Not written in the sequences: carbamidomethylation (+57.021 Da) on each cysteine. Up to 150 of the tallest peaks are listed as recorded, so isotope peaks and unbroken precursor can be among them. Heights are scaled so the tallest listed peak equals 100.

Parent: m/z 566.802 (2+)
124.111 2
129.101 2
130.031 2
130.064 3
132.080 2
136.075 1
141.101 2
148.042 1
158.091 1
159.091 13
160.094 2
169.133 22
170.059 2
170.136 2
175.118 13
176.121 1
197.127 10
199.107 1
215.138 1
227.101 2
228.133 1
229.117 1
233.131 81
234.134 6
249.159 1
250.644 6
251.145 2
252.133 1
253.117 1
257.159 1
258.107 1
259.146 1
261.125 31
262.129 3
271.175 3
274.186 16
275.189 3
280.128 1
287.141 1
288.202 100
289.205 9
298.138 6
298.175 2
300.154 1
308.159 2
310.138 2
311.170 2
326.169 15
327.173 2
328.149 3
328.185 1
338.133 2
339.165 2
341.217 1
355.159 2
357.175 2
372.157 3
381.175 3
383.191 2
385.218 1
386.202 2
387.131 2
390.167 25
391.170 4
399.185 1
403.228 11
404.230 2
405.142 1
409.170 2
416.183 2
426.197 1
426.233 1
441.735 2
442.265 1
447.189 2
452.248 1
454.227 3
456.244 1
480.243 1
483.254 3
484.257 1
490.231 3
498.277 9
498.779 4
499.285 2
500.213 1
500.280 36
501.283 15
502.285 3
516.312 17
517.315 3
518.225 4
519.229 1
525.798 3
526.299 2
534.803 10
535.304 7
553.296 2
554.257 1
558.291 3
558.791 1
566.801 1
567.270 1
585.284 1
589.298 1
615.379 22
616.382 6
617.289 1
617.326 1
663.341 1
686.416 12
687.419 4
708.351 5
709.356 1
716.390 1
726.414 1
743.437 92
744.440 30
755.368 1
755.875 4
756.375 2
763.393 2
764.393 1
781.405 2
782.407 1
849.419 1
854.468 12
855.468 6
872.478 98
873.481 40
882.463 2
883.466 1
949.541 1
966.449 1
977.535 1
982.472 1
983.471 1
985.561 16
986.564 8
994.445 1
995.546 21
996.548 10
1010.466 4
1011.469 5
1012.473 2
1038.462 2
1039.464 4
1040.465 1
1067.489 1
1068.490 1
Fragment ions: 175.118 = y1 +R | 288.202 = y2 +I | 403.228 = y3 +D | 516.312 = y4 +L | 615.379 = y5 +V | 686.416 = y6 +A | 743.437 = y7 +G | 872.478 = y8 +E | 985.561 = y9 +L | 261.125 = b2 +M[Oxidation]L | 390.167 = b3 +E | 447.189 = b4 +G | 518.225 = b5 +A | 617.289 = b6 +V | 158.091 = y1-NH3 | 271.175 = y2-NH3 | 385.218 = y3-H2O | 386.202 = y3-NH3 | 726.414 = y7-NH3 | 854.468 = y8-H2O | 197.127 = b2-CH4SO | 326.169 = b3-CH4SO | 372.157 = b3-H2O | 383.191 = b4-CH4SO | 454.227 = b5-CH4SO | 500.213 = b5-H2O | 553.296 = b6-CH4SO | 781.405 = b8-CH4SO | 233.131 = a2 | 490.231 = a5 | 589.298 = a6 | 534.803 = precursor-CH4SO^2 | 558.291 = precursor-NH3^2 | 566.801 = precursor^2 | 228.133 = int GAV | 229.117 = int LD | 258.107 = int EGA | 300.154 = int LEG | 328.185 = int VLD | 341.217 = int GAVL | 357.175 = int EGAV | 176.121 = y1 iso1 | 234.134 = a2 iso1 | 262.129 = b2 iso1 | 289.205 = y2 iso1 | 327.173 = b3-CH4SO iso1 | 391.170 = b3 iso1 | 404.230 = y3 iso1 | 517.315 = y4 iso1 | 519.229 = b5 iso1 | 535.304 = precursor-CH4SO^2 iso1 | 558.791 = precursor-NH3^2 iso1 | 616.382 = y5 iso1 | 687.419 = y6 iso1 | 744.440 = y7 iso1 | 782.407 = b8-CH4SO iso1 | 855.468 = y8-H2O iso1 | 873.481 = y8 iso1 | 986.564 = y9 iso1
Leading candidate: M[Oxidation]LEGAVLDIR [confident]
PTMs: oxidation on M1; Formula: C48H85N13O16S; Matched intensity: 72%; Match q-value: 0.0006; Protein: Glutathione S-transferase class-mu 26 kDa isozyme (P08515); Residues: 94-103; Taxon: Schistosoma japonicum; Peptide ends: one end was not made by the enzyme; Stretches of unproven order: none

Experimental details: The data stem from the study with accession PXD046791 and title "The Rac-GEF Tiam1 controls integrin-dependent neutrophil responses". In terms of species, the sample is from Mus musculus. Proteolysis: trypsin. Instrument: Orbitrap Fusion Lumos, HCD.